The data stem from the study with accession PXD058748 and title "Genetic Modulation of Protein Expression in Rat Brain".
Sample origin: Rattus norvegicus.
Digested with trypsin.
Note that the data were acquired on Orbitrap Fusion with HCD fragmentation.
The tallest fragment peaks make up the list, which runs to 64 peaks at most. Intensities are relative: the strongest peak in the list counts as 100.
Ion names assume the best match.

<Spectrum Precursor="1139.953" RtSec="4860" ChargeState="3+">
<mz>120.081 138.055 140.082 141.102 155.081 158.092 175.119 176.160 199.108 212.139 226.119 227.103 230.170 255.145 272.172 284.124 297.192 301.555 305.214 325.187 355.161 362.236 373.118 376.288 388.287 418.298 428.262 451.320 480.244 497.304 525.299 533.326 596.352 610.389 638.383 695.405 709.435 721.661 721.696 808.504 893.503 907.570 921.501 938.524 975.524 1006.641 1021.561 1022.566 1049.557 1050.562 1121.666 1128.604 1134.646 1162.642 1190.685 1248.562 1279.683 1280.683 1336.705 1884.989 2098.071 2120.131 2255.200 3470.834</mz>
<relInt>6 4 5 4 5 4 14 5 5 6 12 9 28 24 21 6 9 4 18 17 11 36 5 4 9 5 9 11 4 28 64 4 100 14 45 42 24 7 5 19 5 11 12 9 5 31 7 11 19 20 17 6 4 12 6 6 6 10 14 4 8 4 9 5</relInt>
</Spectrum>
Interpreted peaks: internal GP = 155.081 | y1-NH3 = 158.092 | y1 = 175.119 | internal PE-CO = 199.108 | internal PAG = 226.119 | internal PE = 227.103 | y2-NH3 = 255.145 | y2 = 272.172 | internal GPE = 284.124 | cleaved tag = 305.214 | internal PAGV = 325.187 | internal PEQ = 355.161 | b1 = 362.236 | internal PDC[+57.0215] = 373.118 | y4 = 428.262 | a2 = 497.304 | b2 = 525.299 | y6 = 596.352 | a3 = 610.389 | b3 = 638.383 | b4 = 695.405 | y7 = 709.435 | y8 = 808.504 | a6 = 893.503 | y9 = 907.570 | b6 = 921.501 | internal PDC[+57.0215]LK[+304.2071]G = 975.524 | y10 = 1006.641 | a7 = 1021.561 | y16 2+ = 1022.566 | b7 = 1049.557 | b7 isotope = 1050.562 | y11 = 1121.666 | y18 2+ = 1128.604 | a8 = 1134.646 | b8 = 1162.642 | b14-NH3 = 2120.131
Ranking:
1) [+304.2071]-GYLGPEQLPDC[+57.0215]LK[+304.2071]GC[+57.0215]DVVVIPAGVPR [high]
Modified residues: a TMTpro tag on the N-terminus, carbamidomethylation on C11, a TMTpro tag on K13 and carbamidomethylation on C15
Molecular formula: C140[13C]14H251N35[15N]4O43S2
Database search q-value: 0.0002
Residues whose order the peaks leave open: P5-E6, P9-D10, C11-C15, P21-A22, G23-V24